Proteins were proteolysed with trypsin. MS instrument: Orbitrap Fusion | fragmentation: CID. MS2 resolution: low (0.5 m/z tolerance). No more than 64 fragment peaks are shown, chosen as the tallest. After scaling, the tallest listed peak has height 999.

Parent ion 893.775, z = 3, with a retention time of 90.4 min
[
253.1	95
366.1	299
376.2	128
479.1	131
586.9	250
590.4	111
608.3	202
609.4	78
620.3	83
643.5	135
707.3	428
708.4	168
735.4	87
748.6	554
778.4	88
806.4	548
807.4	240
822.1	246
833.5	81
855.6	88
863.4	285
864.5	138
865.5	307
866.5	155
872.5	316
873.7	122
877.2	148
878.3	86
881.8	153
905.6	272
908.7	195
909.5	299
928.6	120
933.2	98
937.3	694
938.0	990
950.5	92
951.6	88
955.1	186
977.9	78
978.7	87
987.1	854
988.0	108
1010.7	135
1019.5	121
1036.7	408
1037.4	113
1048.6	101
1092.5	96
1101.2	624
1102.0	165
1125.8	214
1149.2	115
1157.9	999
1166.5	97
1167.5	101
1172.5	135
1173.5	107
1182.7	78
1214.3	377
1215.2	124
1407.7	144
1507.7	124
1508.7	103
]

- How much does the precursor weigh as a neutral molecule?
  Neutral mass = 3 × (m/z − 1.00728) = 2678.303 Da.

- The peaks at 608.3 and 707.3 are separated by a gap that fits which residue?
  The difference is 99.0, which corresponds to valine (V), residue mass 99.1.

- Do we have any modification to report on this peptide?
  Yes, the following: oxidation on M11 and a TMT 6/10/11-plex tag on K22.

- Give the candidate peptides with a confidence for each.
  DHIIEVVGSSM[+15.9949]PLIGDHQDEDK[+229.1629] (confidence 98%)

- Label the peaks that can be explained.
  253.1 -> b2+; 366.1 -> b3+; 376.2 -> y1+; 479.1 -> b4+; 586.9 -> y8++; 608.3 -> b5+; 609.4 -> b5+ 13C; 620.3 -> y3+; 707.3 -> b6+; 708.4 -> b6+ 13C; 735.4 -> y4+; 748.6 -> y11++; 778.4 -> a7+; 806.4 -> b7+; 807.4 -> b7+ 13C; 822.1 -> y12++; 855.6 -> y21+++; 863.4 -> y5+ or b8+; 865.5 -> y13++; 908.7 -> y14++ or b17++; 928.6 -> y15-H2O++; 937.3 -> y15++; 950.5 -> b9+; 977.9 -> y16-H2O++; 987.1 -> y16++; 1019.5 -> b10-H2O+; 1036.7 -> y17++; 1101.2 -> y18++; 1157.9 -> y19++; 1166.5 -> b11-H2O+; 1172.5 -> y8+; 1173.5 -> y8+ 13C; 1214.3 -> y20++; 1507.7 -> b14+; 1508.7 -> b14+ 13C